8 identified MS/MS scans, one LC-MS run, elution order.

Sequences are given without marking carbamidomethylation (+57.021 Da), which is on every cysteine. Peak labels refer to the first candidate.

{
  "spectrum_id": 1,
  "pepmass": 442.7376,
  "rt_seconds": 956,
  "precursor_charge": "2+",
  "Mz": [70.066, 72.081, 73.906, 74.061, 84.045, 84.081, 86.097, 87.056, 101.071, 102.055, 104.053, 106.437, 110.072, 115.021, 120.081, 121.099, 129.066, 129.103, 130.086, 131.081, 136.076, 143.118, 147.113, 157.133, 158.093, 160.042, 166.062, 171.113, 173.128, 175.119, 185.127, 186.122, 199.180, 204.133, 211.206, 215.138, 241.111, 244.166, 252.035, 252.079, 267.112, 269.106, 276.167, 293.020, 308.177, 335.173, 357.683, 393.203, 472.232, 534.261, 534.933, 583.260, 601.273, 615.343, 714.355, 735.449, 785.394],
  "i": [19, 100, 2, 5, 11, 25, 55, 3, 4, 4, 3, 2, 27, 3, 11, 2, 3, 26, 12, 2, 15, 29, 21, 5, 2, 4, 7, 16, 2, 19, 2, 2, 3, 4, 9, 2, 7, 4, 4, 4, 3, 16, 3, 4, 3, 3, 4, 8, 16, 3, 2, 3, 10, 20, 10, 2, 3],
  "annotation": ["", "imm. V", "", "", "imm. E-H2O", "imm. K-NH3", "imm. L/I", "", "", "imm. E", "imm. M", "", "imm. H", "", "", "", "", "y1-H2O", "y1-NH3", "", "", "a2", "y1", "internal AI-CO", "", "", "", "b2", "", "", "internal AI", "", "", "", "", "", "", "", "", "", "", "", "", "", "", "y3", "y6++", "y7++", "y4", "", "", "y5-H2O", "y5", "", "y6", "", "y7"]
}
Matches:
1. VAIEHGMK (confidence 0.99)
Mods: none | Theoretical neutral mass: 883.4586 Da | Precursor error: +2.3 ppm | Bonds covered: 6 of 7

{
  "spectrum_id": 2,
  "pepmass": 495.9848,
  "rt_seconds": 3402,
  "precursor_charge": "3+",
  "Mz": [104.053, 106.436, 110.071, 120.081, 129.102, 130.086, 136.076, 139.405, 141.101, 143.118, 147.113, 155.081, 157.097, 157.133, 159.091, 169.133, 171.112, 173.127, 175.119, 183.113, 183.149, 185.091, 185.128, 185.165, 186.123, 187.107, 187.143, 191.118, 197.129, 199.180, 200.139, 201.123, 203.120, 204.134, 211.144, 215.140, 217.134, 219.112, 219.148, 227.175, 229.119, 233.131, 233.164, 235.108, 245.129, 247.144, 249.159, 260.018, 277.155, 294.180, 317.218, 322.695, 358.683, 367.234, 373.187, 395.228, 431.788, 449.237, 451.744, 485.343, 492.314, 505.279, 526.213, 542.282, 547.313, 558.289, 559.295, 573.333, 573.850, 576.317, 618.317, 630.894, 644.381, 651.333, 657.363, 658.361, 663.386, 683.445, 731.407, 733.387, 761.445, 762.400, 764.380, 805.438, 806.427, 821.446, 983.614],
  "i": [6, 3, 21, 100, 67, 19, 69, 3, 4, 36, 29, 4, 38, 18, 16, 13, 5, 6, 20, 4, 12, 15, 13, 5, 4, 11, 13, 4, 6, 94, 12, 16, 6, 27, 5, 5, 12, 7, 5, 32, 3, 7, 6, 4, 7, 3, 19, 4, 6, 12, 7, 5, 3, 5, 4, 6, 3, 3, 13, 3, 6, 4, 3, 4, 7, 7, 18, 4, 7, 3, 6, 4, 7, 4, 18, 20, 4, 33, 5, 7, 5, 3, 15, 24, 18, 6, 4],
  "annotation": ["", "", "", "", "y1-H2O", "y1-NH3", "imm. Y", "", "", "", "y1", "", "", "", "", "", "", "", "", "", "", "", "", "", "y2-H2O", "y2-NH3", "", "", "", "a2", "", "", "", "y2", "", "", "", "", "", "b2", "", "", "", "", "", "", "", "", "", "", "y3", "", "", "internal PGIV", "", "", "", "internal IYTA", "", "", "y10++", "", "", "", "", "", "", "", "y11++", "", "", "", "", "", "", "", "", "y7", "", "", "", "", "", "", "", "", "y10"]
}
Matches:
1. IIIYTAKPGIVIGK (confidence 0.99)
Mods: none | Theoretical neutral mass: 1484.9330 Da | Precursor error: -0.3 ppm | Bonds covered: 7 of 13

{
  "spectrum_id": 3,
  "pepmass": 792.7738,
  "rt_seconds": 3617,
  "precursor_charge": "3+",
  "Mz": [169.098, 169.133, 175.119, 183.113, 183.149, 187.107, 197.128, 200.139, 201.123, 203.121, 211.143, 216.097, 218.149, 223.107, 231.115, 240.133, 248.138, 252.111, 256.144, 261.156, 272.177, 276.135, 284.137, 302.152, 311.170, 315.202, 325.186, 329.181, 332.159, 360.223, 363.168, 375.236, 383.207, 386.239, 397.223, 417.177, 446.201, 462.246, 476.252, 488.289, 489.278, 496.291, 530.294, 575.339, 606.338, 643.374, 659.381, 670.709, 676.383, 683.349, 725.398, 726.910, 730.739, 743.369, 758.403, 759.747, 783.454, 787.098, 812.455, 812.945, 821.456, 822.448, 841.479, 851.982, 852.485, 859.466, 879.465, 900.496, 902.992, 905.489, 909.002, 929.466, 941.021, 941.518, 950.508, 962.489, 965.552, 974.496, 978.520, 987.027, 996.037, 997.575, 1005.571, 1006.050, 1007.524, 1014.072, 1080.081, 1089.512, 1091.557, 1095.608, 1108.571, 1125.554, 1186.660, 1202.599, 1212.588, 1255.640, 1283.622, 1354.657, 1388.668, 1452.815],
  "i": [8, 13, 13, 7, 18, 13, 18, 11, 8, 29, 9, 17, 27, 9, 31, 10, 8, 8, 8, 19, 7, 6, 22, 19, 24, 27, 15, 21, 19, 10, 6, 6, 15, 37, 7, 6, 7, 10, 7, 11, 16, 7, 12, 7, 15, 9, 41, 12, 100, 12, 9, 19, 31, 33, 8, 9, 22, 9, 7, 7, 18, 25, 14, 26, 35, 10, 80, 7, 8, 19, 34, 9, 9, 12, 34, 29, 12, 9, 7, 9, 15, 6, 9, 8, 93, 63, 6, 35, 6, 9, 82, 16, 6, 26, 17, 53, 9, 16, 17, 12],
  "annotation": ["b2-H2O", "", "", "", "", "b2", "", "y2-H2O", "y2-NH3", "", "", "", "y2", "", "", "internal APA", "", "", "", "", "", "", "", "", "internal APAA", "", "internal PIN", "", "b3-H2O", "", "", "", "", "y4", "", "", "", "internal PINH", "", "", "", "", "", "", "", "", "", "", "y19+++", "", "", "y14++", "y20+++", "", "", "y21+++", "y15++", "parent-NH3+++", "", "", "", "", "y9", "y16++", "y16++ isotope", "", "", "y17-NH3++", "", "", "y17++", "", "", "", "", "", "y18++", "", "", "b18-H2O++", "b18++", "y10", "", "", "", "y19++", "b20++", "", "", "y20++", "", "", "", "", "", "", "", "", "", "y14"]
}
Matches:
1. VSYPINHIENIVRPISSAPAAK (confidence 0.99)
Mods: none | Theoretical neutral mass: 2375.2961 Da | Precursor error: +1.4 ppm | Bonds covered: 12 of 21

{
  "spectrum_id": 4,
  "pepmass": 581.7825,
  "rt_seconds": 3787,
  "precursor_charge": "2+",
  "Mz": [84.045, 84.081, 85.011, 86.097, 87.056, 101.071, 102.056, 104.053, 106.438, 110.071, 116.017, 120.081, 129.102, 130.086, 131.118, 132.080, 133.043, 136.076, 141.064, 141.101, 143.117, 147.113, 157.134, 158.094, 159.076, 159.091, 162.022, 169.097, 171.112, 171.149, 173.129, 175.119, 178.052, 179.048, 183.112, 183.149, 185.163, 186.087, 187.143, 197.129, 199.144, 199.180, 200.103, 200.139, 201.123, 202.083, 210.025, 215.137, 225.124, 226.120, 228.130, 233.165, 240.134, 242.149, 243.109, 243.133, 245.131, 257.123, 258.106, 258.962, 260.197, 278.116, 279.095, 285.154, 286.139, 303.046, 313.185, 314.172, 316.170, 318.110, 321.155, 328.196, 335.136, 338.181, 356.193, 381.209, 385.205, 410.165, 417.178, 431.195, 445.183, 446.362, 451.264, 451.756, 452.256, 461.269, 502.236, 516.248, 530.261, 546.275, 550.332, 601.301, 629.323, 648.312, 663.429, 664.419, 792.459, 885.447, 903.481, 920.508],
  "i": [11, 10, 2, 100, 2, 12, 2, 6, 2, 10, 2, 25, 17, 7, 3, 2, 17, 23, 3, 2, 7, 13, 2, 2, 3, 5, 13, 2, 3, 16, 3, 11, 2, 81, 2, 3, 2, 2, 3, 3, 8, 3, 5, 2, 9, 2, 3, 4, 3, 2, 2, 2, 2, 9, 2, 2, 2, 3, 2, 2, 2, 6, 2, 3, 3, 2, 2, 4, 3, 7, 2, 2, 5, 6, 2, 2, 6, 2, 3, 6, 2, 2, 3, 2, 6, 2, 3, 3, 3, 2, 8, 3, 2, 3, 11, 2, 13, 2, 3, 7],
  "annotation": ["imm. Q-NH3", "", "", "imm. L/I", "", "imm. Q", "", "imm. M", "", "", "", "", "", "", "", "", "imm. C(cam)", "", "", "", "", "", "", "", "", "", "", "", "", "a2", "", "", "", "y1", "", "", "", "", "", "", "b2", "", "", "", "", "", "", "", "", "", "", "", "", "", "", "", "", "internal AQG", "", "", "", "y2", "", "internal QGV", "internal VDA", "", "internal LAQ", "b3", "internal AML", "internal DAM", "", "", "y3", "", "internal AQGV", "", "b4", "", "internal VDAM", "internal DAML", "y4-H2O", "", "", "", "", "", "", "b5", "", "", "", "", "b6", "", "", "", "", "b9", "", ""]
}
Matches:
1. VVDAMLAQGVC (confidence 0.99)
Mods: only the fixed ones | Theoretical neutral mass: 1161.5522 Da | Precursor error: -1.5 ppm | Bonds covered: 8 of 10

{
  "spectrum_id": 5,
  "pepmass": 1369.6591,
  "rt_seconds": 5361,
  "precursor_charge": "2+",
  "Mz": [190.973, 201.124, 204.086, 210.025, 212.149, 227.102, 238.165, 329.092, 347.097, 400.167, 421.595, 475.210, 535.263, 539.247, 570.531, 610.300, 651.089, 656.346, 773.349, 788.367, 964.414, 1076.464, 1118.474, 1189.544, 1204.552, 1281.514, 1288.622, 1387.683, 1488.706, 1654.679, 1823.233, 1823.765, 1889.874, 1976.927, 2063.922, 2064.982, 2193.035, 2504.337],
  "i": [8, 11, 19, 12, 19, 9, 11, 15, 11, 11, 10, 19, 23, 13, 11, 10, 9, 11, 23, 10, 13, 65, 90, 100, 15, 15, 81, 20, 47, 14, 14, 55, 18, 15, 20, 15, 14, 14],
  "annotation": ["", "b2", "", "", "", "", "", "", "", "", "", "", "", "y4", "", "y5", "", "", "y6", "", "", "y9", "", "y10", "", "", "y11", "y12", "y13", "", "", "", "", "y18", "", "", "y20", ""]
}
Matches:
1. VTPTFESSSNSLTVVLSTDYANSYR (confidence 0.90)
Mods: none | Theoretical neutral mass: 2737.3083 Da | Precursor error: -1.7 ppm | Bonds covered: 11 of 24

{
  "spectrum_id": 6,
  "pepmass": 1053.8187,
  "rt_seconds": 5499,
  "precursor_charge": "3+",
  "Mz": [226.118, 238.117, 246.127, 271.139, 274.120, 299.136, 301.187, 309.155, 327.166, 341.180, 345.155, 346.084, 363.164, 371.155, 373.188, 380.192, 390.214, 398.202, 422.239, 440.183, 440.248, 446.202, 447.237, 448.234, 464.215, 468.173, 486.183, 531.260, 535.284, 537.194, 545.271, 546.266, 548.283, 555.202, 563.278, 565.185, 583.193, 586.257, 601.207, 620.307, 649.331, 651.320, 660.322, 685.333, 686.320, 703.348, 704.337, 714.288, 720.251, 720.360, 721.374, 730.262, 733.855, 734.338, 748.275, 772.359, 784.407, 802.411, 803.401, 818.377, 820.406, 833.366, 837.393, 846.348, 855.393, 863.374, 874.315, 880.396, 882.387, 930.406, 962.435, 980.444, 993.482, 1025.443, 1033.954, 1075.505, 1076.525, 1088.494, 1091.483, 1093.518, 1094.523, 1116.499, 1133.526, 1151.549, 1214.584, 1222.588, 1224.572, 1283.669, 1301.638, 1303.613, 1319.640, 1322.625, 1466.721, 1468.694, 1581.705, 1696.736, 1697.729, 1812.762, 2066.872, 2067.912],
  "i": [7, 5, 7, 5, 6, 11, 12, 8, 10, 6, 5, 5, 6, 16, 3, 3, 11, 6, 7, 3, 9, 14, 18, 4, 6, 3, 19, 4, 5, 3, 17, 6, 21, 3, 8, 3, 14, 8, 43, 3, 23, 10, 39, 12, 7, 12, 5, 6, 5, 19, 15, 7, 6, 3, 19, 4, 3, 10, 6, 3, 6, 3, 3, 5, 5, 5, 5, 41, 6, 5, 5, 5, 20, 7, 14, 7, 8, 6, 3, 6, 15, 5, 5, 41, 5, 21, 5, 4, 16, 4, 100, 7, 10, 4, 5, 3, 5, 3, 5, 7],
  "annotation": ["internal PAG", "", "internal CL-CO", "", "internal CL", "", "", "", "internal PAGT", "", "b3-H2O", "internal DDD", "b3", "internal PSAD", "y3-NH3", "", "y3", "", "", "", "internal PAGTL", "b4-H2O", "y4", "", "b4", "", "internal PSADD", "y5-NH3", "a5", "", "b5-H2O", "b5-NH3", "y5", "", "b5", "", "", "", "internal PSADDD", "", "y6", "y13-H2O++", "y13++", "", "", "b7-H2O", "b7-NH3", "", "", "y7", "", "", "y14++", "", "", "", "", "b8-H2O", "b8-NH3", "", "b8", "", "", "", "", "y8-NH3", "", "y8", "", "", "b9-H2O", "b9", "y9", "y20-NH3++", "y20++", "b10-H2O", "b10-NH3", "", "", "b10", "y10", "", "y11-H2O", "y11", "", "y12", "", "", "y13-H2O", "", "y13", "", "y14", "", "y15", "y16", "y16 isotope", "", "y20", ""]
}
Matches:
1. FSQTVSAVCLPSADDDFPAGTLCATTGWGK (confidence 0.99)
Mods: only the fixed ones | Theoretical neutral mass: 3158.4325 Da | Precursor error: +0.6 ppm | Bonds covered: 20 of 29

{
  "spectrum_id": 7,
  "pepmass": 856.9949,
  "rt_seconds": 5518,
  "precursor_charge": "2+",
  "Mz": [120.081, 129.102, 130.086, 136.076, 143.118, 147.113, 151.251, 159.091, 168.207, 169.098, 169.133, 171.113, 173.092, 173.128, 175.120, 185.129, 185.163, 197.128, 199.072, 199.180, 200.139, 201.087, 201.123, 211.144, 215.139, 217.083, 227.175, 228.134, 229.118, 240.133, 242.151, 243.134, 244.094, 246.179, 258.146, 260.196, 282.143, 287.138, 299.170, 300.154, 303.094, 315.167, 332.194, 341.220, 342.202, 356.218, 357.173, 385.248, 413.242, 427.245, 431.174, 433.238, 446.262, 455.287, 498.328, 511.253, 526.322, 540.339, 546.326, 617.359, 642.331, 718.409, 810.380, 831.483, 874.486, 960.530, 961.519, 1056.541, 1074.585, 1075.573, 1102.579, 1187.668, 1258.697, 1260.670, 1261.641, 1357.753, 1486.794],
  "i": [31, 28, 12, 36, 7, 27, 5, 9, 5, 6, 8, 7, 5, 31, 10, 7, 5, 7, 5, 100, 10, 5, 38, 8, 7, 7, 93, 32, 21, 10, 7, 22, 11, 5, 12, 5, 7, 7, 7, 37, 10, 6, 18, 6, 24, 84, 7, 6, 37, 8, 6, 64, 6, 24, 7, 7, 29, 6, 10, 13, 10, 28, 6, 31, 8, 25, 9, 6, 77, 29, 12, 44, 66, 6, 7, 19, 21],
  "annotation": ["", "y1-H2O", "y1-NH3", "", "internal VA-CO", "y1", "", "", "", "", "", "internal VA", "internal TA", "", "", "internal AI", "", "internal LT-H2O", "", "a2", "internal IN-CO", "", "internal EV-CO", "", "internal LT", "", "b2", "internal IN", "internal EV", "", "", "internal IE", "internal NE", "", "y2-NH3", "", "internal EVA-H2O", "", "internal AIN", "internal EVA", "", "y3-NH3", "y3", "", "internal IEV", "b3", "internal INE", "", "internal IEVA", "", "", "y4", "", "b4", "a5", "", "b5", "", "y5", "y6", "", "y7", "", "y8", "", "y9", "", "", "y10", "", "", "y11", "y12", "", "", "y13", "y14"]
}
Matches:
1. IIEVAINELTAITGQK (confidence 0.99)
Mods: none | Theoretical neutral mass: 1711.9720 Da | Precursor error: +1.9 ppm | Bonds covered: 13 of 15

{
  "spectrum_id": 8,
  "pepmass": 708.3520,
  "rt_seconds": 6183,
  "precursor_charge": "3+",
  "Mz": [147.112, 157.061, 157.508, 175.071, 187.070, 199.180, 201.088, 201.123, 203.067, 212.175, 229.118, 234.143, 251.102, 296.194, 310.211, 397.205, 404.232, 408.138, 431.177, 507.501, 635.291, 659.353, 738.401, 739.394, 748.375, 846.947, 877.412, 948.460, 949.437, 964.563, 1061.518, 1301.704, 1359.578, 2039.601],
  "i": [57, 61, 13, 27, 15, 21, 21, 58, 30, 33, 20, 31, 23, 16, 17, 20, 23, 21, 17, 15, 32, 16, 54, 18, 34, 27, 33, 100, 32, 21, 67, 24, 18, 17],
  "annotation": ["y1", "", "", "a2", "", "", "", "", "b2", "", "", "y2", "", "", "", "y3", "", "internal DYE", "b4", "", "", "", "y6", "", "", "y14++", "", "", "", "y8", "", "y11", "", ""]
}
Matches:
1. SDIDYEVAEHLIVELYSK (confidence 0.90)
Mods: none | Theoretical neutral mass: 2122.0470 Da | Precursor error: -6.0 ppm | Bonds covered: 8 of 17

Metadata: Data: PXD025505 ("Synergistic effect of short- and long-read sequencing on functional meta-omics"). Proteins co-extracted from frozen feces (Qiagen AllPrep, APP buffer precipitation); 1 µg run into one SDS gel band, in-gel reduction, alkylation and trypsin digestion; nanoLC-MS/MS with a 120 min gradient on a Q Exactive HF, data-dependent top-10. Sample details: organism: human gut metagenome; material: feces; clinical group: healthy; extract: protein fraction from sequential DNA/RNA/protein extraction, in-gel tryptic digest. Proteins were subjected to digestion with trypsin. Instrument used: Q Exactive HF.